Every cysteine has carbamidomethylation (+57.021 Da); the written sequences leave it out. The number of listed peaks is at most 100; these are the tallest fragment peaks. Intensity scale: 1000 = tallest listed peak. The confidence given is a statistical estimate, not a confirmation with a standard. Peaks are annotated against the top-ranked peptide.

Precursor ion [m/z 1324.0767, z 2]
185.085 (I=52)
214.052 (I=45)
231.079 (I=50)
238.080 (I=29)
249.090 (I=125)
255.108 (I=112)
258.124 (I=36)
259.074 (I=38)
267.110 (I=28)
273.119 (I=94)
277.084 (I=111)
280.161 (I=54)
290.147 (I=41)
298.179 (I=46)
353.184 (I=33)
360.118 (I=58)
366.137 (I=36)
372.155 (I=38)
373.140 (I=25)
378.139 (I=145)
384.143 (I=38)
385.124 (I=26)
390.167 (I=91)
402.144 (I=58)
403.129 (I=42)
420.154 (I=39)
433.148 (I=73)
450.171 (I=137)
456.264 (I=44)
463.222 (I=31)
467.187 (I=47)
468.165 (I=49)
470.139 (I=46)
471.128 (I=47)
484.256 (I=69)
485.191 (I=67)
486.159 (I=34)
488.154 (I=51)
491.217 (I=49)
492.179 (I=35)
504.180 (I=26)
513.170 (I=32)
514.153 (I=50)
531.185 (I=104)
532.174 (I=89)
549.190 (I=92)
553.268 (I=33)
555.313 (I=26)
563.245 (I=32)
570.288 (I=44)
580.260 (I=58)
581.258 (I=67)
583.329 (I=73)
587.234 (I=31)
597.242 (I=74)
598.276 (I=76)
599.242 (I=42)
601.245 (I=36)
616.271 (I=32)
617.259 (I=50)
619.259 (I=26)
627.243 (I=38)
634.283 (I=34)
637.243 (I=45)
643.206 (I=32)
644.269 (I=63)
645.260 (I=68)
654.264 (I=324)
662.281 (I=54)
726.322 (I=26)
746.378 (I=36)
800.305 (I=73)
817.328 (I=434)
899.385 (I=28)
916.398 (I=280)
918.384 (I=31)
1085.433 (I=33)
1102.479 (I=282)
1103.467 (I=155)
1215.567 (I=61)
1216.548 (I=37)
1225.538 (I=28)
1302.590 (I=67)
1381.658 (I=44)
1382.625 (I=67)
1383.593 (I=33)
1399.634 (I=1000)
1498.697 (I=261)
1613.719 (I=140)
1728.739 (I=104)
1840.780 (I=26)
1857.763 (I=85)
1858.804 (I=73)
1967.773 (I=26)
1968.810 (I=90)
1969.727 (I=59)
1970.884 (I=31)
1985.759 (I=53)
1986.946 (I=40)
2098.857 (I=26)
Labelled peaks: 1399.63: y11, 817.33: y6, 654.26: y5, 1102.48: y8, 916.40: y7, 1498.70: y12, 1613.72: y13, 450.17: y3, 249.09: int. TM[Oxidation], 255.11: b3-H2O, 277.08: int. M[Oxidation]E, 531.19: b5-H2O, 1728.74: y14, 273.12: b3, 549.19: b5, 390.17: int. M[Oxidation]EI, 1968.81: y16-NH3, 532.17: b5-NH3, 597.24: y4, 433.15: y3-NH3, 800.31: y6-NH3, 484.26: int. PSLW, 645.26: b6-NH3, 1302.59: y10, 1382.63: y11-NH3, 644.27: b6-H2O, 1215.57: y9, 402.14: b4-H2O, 662.28: b6, 231.08: int. TM[Oxidation]-H2O, 491.22: int. TM[Oxidation]EI, 637.24: y5-NH3, 1381.66: y11-H2O, 403.13: b4-NH3, 290.15: y2, 420.15: b4, 259.07: int. M[Oxidation]E-H2O, 372.16: int. M[Oxidation]EI-H2O, 634.28: a6, 1085.43: y8-NH3, 899.39: y7-NH3, 1840.78: y15-NH3
Rank 1: GNTM[Oxidation]EIQEDDVPSLWVYGFCDR - secure
Modifications: oxidation on M4; Error: +0.8 ppm; Cleavages seen: 17 of 21; Order not shown by the fragments: G1-T3, Q7-E8, D21-R22

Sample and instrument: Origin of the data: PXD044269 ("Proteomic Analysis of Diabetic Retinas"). The sample comes from Mus musculus. Protein cleavage by trypsin. Which instrument? LTQ Orbitrap Velos.